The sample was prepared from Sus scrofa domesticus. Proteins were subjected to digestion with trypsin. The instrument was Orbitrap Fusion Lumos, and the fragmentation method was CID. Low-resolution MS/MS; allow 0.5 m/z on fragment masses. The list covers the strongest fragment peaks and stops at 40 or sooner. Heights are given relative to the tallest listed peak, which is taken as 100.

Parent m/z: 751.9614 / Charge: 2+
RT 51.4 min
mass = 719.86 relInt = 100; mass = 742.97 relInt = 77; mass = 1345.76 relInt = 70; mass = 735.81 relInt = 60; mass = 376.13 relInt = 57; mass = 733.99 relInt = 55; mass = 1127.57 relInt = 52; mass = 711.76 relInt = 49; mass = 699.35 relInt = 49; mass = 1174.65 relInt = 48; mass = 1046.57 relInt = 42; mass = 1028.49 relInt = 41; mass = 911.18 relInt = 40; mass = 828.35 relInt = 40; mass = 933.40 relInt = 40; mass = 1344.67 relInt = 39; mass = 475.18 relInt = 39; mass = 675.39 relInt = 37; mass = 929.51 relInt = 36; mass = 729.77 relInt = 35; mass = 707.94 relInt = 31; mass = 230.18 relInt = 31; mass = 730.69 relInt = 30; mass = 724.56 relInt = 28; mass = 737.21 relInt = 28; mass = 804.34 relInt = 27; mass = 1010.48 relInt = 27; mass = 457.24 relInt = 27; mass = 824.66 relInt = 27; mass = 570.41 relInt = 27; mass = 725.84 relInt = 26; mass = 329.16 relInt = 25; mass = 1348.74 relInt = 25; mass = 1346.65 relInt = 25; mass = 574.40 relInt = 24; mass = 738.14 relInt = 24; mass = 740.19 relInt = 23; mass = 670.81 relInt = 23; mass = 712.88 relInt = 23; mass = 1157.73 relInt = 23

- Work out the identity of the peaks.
  329.16 [b1]; 376.13 [y1]; 457.24 [b2]; 475.18 [y2]; 570.41 [b3]; 574.40 [y3]; 675.39 [y4]; 699.35 [b4]; 742.97 [p-H2O^2]; 804.34 [y5]; 828.35 [b5]; 929.51 [b6]; 933.40 [y6]; 1010.48 [b7-H2O]; 1028.49 [b7]; 1046.57 [y7]; 1127.57 [b8]; 1174.65 [y8]

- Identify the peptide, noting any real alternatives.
  (tmt)-VQLEETVVK(tmt), confident

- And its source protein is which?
  Structural maintenance of chromosomes protein (SMC4, A0A4X1VG91), residues 798 to 806 (not unique: other genes encoding it, 8).

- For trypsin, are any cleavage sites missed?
  None were missed.

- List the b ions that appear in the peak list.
  b1, b2, b3, b4, b5, b6, b7 and b8.

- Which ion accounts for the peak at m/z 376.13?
  The ion y1 accounts for m/z 376.13: the last residue (K), charge 1+.